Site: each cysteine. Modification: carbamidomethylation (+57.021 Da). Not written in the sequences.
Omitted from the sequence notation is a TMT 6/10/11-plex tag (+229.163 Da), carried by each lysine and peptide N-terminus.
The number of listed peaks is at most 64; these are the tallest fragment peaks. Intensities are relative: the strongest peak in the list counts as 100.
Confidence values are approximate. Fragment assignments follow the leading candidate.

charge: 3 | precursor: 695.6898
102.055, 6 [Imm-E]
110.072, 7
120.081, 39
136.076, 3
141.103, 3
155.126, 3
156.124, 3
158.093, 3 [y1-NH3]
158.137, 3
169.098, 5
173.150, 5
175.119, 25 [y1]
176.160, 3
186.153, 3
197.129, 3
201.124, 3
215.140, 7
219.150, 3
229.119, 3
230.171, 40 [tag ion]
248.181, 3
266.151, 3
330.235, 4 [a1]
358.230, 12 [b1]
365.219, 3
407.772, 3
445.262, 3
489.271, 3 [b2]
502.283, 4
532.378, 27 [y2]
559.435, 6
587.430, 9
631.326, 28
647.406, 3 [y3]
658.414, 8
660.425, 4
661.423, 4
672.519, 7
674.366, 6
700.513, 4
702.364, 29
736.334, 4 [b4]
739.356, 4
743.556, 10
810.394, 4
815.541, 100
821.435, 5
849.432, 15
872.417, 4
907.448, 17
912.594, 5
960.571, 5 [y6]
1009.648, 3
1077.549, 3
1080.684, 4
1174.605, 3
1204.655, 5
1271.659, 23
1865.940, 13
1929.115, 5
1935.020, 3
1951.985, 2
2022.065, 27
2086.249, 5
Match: QMSCLM(+15.99)EALEDKR (0.99)
Modified residues: oxidation on M6
Elemental formula: C80[13C]8H151N21[15N]2O28S3
Calculated monoisotopic mass: 2084.0470 Da
Intensity explained: 22%
Backbone bonds with an ion: 7 of 12
Protein: Golgi apparatus protein 1 (GLG1, Q92896)
Protein positions: 1089-1101
Taxon: Homo sapiens
Neutral mass: 2084.048 Da

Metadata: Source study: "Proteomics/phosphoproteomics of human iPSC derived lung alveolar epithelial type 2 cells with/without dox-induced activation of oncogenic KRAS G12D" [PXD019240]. The sample was taken from Homo sapiens. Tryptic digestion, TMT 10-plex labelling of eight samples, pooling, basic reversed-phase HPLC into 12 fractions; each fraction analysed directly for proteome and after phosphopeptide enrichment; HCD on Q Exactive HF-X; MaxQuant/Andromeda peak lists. Enzymatic digestion was performed using trypsin. Recorded on Q Exactive HF-X. Processing: isotope clusters collapsed and converted to charge 1; other peaks left as measured.